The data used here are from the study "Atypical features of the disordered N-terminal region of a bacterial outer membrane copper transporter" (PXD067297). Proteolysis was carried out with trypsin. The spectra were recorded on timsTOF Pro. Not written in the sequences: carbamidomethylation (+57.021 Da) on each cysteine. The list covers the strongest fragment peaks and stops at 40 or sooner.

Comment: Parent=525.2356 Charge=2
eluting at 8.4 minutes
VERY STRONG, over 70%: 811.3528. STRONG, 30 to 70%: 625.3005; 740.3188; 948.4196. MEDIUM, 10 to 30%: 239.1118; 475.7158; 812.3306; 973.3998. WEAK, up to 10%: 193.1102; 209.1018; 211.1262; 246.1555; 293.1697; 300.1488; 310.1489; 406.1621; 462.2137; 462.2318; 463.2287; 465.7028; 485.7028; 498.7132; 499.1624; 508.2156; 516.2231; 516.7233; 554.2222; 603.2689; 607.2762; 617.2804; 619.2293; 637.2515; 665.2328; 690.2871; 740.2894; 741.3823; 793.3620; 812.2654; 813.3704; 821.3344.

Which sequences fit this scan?
THADYESAR [high, 99%]

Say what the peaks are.
internal-HA	209.1018
b2	239.1118
y2	246.1555
b3	310.1489
y4	462.2318
y8-H2O 2+	465.7028
precursor-H2O 2+	516.2231
precursor-NH3 2+	516.7233
y5-H2O	607.2762
y5	625.3005
y6	740.3188
y7-H2O	793.3620
y7	811.3528
y8	948.4196

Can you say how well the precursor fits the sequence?
Calculated m/z: 525.2360; error: -0.7 ppm.

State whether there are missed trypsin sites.
No.

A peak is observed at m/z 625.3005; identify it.
m/z 625.3005 is labelled y5, which refers to the last 5 residues (YESAR), charge 1+.

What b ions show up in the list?
b2 and b3.